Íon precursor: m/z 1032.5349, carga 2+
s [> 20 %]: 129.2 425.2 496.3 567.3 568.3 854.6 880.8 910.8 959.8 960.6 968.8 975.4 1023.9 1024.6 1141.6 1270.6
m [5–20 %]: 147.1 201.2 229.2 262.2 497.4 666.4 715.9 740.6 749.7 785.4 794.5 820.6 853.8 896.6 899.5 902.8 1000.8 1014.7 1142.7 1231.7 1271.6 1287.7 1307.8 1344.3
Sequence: DLEGLSQRLEEKVAAYDK
Probability correct: 99%
Next best: none
Error: +0.8 ppm
Bonds covered: 11 of 17
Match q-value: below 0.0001
Precursor neutral mass: 2063.055 Da
Order taken from the database: E3-R8, L9-E10
Peak annotations:
* 147.1 = y1
* 262.2 = y2
* 425.2 = y3
* 496.3 = y4
* 567.3 = y5
* 666.4 = y6
* 794.5 = y7
* 975.4 = y17 2+
* 229.2 = b2
* 899.5 = b8
* 1141.6 = b10
* 1270.6 = b11
* 749.7 = b13 2+
* 820.6 = b15 2+
* 959.8 = b17 2+
* 129.2 = y1-H2O
* 201.2 = a2
* 1023.9 = prec-H2O 2+
* 1142.7 = b10 iso1
* 1271.6 = b11 iso1

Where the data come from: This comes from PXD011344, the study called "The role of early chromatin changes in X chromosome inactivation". Sample: Mus musculus. Sample details: strain: TX1072 female embryonic stem cell line or derived clone; material: embryonic stem cell nuclear extract; extract: anti-FLAG immunoprecipitation, on-bead digest. enzyme=trypsin. For these measurements the instrument was Orbitrap Fusion and fragmentation was done by HCD. The fragment scans are low resolution (about ±0.5 m/z).